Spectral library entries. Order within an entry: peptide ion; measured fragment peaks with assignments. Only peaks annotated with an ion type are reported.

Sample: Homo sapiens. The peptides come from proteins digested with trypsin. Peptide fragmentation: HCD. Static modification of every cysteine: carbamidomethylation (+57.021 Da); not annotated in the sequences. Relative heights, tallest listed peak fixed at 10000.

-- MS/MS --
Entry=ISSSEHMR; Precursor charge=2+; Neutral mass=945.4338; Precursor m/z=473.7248
#m/z,intensidade,atribuição
102.056,782,immonium E
110.072,1732,immonium H
147.077,548,int SS-CO
173.129,2637,a2
175.071,487,int SS
175.119,2212,y1
183.113,670,b2-H2O
201.124,1768,b2
306.160,871,y2
330.150,968,y5 2+
364.660,629,y6-H2O 2+
373.667,1882,y6 2+
408.177,438,y7-H2O 2+
417.183,2744,y7 2+
443.219,2085,y3
572.268,1193,y4
659.296,2111,y5
746.326,6406,y6
815.349,786,y7-H2O
833.358,10000,y7
Match probability: 99%

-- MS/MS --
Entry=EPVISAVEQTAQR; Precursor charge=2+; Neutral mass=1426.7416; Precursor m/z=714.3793
#m/z,intensidade,atribuição
169.134,262,int PV-CO
175.119,612,y1
197.129,581,int PV
199.108,582,a2
201.123,404,int IS
209.093,740,b2-H2O
227.104,460,b2
300.192,376,int VIS
303.178,350,y2
308.161,622,b3-H2O
326.170,908,b3
359.156,393,int EQT
374.216,442,y3
421.246,1421,b4-H2O
439.256,372,b4
475.262,796,y4
508.277,753,b5-H2O
603.321,1072,y5
732.363,3391,y6
831.433,3279,y7
902.470,3381,y8
971.485,340,y9-H2O
989.504,10000,y9
1102.585,2783,y10
Match probability: 99%

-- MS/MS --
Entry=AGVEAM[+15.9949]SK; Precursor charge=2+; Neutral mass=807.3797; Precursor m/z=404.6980
#m/z,intensidade,atribuição
101.072,1183,a2
129.066,1948,b2
129.103,10000,y1-H2O
130.087,2869,y1-NH3
147.113,9177,y1
228.136,896,b3
234.145,2061,y2
340.669,820,y6 2+
452.217,3580,y4
517.263,1972,y5-CH4SO
563.250,1523,y5-H2O
581.262,6242,y5
616.332,830,y6-CH4SO
673.349,1034,y7-CH4SO
680.326,1269,y6
737.352,2798,y7
Match probability: 99%

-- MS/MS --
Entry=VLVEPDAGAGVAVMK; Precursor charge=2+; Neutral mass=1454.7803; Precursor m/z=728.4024
#m/z,intensidade,atribuição
102.055,451,immonium E
129.103,1328,y1-H2O
130.087,599,y1-NH3
147.113,1468,y1
157.097,565,int GV
185.092,437,int PD-CO
185.165,4838,a2
201.124,1176,int VE-CO
213.087,605,int PD
213.160,10000,b2
229.118,2269,int VE
278.153,915,y2
284.124,393,int PDA
312.228,2832,b3
342.203,1032,int LVE
413.276,549,a4
441.272,867,b4
448.260,1019,y4
508.267,4366,y11 2+
604.350,1187,y6
675.391,470,y7
732.411,1447,y8
803.446,1689,y9
918.472,975,y10
1015.525,9275,y11
1126.561,800,y12-H2O
1144.565,1934,y12
1243.636,1319,y13
Match probability: 90%

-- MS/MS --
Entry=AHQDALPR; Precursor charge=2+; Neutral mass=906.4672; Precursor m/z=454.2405
#m/z,intensidade,atribuição
110.072,3890,immonium H
112.088,626,immonium R-NH3
158.093,1016,y1-NH3
175.119,5779,y1
181.108,4283,a2
209.104,10000,b2
255.146,2124,y2-NH3
272.172,1562,y2
337.162,804,b3
418.722,3815,y7 2+
456.293,3986,y4
571.321,3566,y5
681.366,1020,y6-H2O
682.351,1708,y6-NH3
699.380,9221,y6
Match probability: 99%

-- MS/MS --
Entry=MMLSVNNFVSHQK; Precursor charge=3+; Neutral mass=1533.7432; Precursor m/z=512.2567
#m/z,intensidade,atribuição
101.072,925,immonium Q
104.054,10000,immonium M
110.072,2795,immonium H
120.081,9644,immonium F
129.103,2783,y1-H2O
130.086,2186,y1-NH3
147.113,5394,y1
159.114,3283,int SV-CO
173.129,2236,int LS-CO
187.108,1515,int SV
201.124,2516,int LS
217.137,3929,int ML-CO
225.098,1444,int SH
235.093,9211,a2
245.133,1346,int ML
257.160,1502,y2-H2O
258.145,2364,y2-NH3
263.088,5495,b2
275.172,2046,y2
412.229,1886,y3
487.247,2269,y8 2+
499.261,6845,y4
536.780,2082,y9 2+
571.783,1057,y10-NH3 2+
580.294,2485,y10 2+
598.332,5300,y5
636.836,2599,y11 2+
745.404,3330,y6
859.437,2556,y7
956.460,2289,y8-NH3
973.484,5166,y8
1072.545,1290,y9
1159.579,1994,y10
Match probability: 99%